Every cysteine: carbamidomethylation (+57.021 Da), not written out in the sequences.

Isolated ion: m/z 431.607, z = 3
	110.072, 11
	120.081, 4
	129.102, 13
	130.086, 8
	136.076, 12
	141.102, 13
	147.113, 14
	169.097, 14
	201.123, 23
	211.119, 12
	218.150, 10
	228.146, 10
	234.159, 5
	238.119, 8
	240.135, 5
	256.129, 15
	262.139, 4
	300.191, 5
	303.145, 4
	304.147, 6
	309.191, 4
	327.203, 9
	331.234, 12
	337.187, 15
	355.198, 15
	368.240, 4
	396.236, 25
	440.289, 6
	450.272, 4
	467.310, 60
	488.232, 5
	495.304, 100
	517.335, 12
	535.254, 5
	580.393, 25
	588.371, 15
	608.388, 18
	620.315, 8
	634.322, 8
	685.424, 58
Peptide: ARPAVIPASVLAK (very high, 99%)
Elemental formula: C59H105N17O15
Calculated monoisotopic mass: 1291.7976 Da
Backbone bonds with an ion: 9 of 12
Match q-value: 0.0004
Neutral mass: 1291.799 Da
Peak annotations:
	110.072, 11 <unknown>
	120.081, 4 <unknown>
	129.102, 13 <y1-H2O>
	130.086, 8 <y1-NH3>
	136.076, 12 <unknown>
	141.102, 13 <int. PA-CO>
	147.113, 14 <y1>
	169.097, 14 <int. PA>
	201.123, 23 <y2-NH3>
	211.119, 12 <b2-NH3>
	218.150, 10 <y2>
	228.146, 10 <b2>
	234.159, 5 <unknown>
	238.119, 8 <int. PAS-H2O>
	240.135, 5 <unknown>
	256.129, 15 <int. PAS>
	262.139, 4 <unknown>
	300.191, 5 <int. SVL>
	303.145, 4 <unknown>
	304.147, 6 <unknown>
	309.191, 4 <unknown>
	327.203, 9 <unknown>
	331.234, 12 <y3>
	337.187, 15 <unknown>
	355.198, 15 <int. PASV>
	368.240, 4 <a4>
	396.236, 25 <b4>
	440.289, 6 <y9-H2O²⁺>
	450.272, 4 <unknown>
	467.310, 60 <a5>
	488.232, 5 <unknown>
	495.304, 100 <b5>
	517.335, 12 <y5>
	535.254, 5 <unknown>
	580.393, 25 <a6>
	588.371, 15 <y6>
	608.388, 18 <b6>
	620.315, 8 <unknown>
	634.322, 8 <unknown>
	685.424, 58 <y7>

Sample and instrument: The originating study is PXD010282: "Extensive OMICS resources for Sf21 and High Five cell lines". Species in the dataset: Spodoptera frugiperda and Trichoplusia ni. Experimental condition: strain: Sf21; material: cells; extract: tryptic peptides, high pH reversed-phase prefractionated; method: MaxQuant Andromeda peak list, HCD FTMS. Digest: trypsin. The software merged each recognised isotope cluster into one peak at charge 1.